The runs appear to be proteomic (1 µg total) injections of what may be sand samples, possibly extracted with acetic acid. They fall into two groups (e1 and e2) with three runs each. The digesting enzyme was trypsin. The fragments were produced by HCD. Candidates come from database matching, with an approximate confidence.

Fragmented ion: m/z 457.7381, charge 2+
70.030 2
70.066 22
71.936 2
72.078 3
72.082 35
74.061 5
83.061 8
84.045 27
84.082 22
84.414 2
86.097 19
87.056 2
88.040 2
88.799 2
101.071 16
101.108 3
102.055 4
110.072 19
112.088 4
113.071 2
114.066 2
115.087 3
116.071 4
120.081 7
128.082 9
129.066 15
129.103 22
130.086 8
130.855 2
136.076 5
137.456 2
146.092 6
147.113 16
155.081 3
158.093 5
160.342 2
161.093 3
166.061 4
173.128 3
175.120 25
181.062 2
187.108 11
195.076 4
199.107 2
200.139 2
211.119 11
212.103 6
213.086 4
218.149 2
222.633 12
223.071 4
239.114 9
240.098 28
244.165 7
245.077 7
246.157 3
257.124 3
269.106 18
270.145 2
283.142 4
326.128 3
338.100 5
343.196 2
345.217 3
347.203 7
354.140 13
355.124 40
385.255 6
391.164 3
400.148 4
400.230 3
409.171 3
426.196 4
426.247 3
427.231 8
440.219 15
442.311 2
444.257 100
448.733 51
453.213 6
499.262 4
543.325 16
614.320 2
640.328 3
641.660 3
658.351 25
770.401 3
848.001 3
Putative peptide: QQDVPTAR (very high)
Mass error: -0.1 ppm
Explained intensity: 57%
Cleavages seen: 6 of 7
Precursor neutral mass: 913.462 Da
Peak identities: 70.066 -> immonium P | 72.082 -> immonium V | 74.061 -> immonium T | 84.045 -> immonium Q-NH3 | 88.040 -> immonium D | 101.071 -> a1 | 112.088 -> immonium R-NH3 | 158.093 -> y1-NH3 | 175.120 -> y1 | 199.107 -> int(PT) | 222.633 -> y4^2+ | 239.114 -> b2-H2O | 240.098 -> b2-NH3 | 246.157 -> y2 | 257.124 -> b2 | 270.145 -> int(PTA) | 347.203 -> y3 | 354.140 -> b3-H2O | 355.124 -> b3-NH3 | 426.247 -> y4-H2O | 427.231 -> y4-NH3 | 444.257 -> y4 | 448.733 -> p-H2O^2+ | 453.213 -> b4-H2O | 543.325 -> y5 | 658.351 -> y6